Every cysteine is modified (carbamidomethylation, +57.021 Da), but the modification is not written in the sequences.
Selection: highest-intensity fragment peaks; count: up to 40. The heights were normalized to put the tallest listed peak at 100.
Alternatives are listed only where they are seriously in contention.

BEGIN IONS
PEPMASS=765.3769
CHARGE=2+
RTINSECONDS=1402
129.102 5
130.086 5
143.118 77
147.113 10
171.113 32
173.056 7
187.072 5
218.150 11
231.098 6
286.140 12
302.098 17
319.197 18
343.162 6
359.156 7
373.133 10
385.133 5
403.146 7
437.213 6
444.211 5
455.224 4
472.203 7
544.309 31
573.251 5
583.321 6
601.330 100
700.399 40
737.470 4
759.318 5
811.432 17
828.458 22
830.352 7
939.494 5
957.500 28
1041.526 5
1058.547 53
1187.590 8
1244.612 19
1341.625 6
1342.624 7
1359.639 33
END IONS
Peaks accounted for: 147.113 y1, 218.150 y2, 319.197 y3, 544.309 y5, 601.330 y6, 700.399 y7, 828.458 y8, 957.500 y9, 1058.547 y10, 1187.590 y11, 1244.612 y12, 1359.639 y13, 171.113 b2, 286.140 b3, 343.162 b4, 472.203 b5, 573.251 b6, 830.352 b8, 129.102 y1-H2O, 130.086 y1-NH3, 583.321 y6-H2O, 811.432 y8-NH3, 939.494 y9-H2O, 1041.526 y10-NH3, 1341.625 y13-H2O, 143.118 a2, 444.211 a5, 173.056 int(DG), 187.072 int(GE), 231.098 int(ET), 302.098 int(DGE), 359.156 int(TEQ), 403.146 int(DGET), 1342.624 y13-H2O isotope
Likeliest peptide: AVDGETEQVGPQTAK (confidence 99%)
PTMs: none; Calculated monoisotopic mass: 1528.7369 Da; Mass error: +1.5 ppm; Explained intensity: 95%; Backbone bonds with an ion: 12 of 14; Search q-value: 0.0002; Neutral mass: 1528.739 Da

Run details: Digestion: trypsin. The fragmentation method was HCD, and the measurements were made on Orbitrap Exploris 480.